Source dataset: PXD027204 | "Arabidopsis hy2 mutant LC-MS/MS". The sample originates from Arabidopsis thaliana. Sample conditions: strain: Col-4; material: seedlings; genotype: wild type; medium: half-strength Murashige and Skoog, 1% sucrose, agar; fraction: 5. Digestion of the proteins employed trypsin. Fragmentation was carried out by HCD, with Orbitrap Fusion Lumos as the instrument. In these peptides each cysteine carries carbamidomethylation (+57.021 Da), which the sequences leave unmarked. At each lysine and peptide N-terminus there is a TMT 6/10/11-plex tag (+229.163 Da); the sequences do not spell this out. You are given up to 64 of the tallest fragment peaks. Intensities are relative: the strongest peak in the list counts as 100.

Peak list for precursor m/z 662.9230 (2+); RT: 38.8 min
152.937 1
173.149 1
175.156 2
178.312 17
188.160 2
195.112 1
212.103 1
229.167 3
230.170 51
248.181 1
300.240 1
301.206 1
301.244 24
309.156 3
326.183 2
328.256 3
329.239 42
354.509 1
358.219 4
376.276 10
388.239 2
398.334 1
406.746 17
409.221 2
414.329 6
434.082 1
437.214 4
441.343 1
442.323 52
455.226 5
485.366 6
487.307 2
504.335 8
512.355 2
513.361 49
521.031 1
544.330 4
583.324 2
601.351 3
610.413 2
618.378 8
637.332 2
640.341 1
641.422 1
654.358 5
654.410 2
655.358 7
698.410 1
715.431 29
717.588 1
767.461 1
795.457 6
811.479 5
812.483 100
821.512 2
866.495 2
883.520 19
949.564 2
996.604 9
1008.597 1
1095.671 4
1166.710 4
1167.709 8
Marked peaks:
y1	376.276
y2	504.335
y3	618.378
y4	715.431
y4^2	358.219
y5	812.483
y5^2	406.746
y6	883.520
y7	996.604
b1	329.239
b2	442.323
b3	513.361
b4	610.413
b6	821.512
b7	949.564
y2-NH3	487.307
y3-NH3	601.351
y4-NH3	698.410
y5-NH3	795.457
y6-NH3	866.495
a1	301.244
a2	414.329
a3	485.366
p-NH3^2	654.410
PP internal	195.112
PN internal	212.103
PPN internal	309.156
PPNQ internal	437.214
whole tag	230.170
Ranked matches:
* VLAPPNQK	near certain
Chemical formula: C55[13C]8H107N13[15N]2O15
Calculated monoisotopic mass: 1323.8280 Da
Intensity explained: 82%
Cleavages seen: 7 of 7
Observed mass: 1323.831 Da